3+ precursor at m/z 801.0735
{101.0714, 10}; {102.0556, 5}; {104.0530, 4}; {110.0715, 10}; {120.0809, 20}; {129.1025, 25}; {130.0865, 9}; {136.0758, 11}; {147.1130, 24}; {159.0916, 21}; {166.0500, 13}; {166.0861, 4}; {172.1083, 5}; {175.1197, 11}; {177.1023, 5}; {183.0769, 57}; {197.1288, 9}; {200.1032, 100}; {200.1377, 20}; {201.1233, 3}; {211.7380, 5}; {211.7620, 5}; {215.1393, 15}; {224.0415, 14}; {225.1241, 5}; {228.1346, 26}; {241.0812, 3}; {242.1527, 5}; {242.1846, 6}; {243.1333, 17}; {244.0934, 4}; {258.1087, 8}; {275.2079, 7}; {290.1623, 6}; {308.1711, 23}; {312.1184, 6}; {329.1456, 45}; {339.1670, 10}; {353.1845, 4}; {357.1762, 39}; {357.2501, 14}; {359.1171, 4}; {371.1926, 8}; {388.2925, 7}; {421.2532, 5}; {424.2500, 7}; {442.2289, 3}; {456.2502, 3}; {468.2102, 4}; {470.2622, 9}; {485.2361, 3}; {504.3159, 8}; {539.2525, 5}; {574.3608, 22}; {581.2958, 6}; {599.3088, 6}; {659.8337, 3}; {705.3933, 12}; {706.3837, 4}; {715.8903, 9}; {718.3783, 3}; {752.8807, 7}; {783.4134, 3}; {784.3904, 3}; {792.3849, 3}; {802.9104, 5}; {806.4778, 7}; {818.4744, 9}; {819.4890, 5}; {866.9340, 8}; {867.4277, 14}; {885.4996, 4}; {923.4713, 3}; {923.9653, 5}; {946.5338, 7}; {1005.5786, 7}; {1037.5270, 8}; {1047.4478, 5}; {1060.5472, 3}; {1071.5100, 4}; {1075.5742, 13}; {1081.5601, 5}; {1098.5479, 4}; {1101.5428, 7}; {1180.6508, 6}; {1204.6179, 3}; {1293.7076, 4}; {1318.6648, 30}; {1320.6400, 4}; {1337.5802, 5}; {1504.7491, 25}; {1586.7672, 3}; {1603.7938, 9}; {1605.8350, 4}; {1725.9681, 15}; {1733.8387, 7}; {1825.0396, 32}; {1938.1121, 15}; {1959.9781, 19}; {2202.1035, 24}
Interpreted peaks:
- 101.0714: immonium Q
- 102.0556: immonium E
- 104.0530: immonium M
- 129.1025: y1-18
- 130.0865: y1-17
- 147.1130: y1
- 159.0916: immonium W
- 172.1083: a2
- 183.0769: b2-17
- 200.1032: b2
- 200.1377: int. LN-28
- 215.1393: int. EL-28
- 225.1241: int. EL-18
- 228.1346: int. LN
- 242.1846: int. LK
- 243.1333: int. EL
- 244.0934: int. NE
- 258.1087: int. QE
- 275.2079: y2
- 312.1184: b3-17
- 329.1456: b3
- 339.1670: int. ELN-18
- 357.1762: int. ELN
- 371.1926: int. QEL
- 388.2925: y3
- 442.2289: b4
- 470.2622: int. ELNI
- 485.2361: int. QELN
- 539.2525: b5-17
- 574.3608: y5
- 659.8337: y11^2+
- 705.3933: y6
- 752.8807: y12^2+
- 818.4744: y7
- 866.9340: y14^2+
- 867.4277: y14^2+ 13C
- 923.4713: y15^2+
- 923.9653: y15^2+ 13C
- 946.5338: y8
- 1075.5742: y9
- 1101.5428: y18^2+
- 1204.6179: y10
- 1318.6648: y11
- 1504.7491: y12
- 1586.7672: y13-17
- 1603.7938: y13
- 1959.9781: y16
- 2202.1035: y18
Proposed peptides:
1. AQELNIEVWNEEQLMGELKK: 99%
Elemental formula: C105H169N27O35S; Calculated monoisotopic mass: 2400.1995 Da; Precursor mass error: -0.3 ppm; Explained intensity: 65%; Cleavages seen: 17 of 19; Measured neutral mass: 2400.199 Da

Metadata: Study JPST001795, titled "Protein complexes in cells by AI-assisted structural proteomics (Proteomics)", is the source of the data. Origin (species): Bacillus subtilis subsp. subtilis str. 168. In-cell crosslinking mass spectrometry (DSSO crosslinker) and co-fractionation mass spectrometry were combined to identify protein–protein interactions in Bacillus subtilis 168. The interactions were then modelled with AlphaFold-Multimer. A whole-cell label-free proteome of untreated cells was used to estimate protein abundance. Experimental condition: strain: 168. The protease used was trypsin. The experiment used Q Exactive as its mass spectrometer.